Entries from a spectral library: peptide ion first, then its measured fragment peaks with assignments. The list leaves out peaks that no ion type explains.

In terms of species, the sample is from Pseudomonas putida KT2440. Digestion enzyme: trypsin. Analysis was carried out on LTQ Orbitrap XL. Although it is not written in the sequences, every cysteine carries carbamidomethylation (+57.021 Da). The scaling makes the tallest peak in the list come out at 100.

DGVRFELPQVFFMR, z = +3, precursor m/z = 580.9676
120.081 18 immonium F
175.119 11 y1
226.118 49 int PQ
453.229 19 y3
454.227 27 y7-NH3++
462.742 25 y7++
600.296 80 y4
699.361 66 y5
704.333 70 b6
789.422 10 a7
810.395 8 y6-NH3
817.420 100 b7
827.422 19 y6
924.475 18 y7
1042.531 18 b9
Confidence: very high, 99%

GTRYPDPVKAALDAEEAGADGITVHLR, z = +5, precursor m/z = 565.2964
288.203 4 y2
398.246 9 y7++
425.262 31 y3
455.760 27 y8++
491.278 9 y9++
519.789 50 y10++
524.331 20 y4
555.308 25 y11++
610.820 4 y12-H2O++
625.379 100 y5
690.319 53 b6
692.867 43 b13++
728.382 30 b14++
792.904 20 b15++
795.487 22 y7
857.420 4 b16++
886.442 29 b8
910.518 16 y8
Confidence: very high, 99%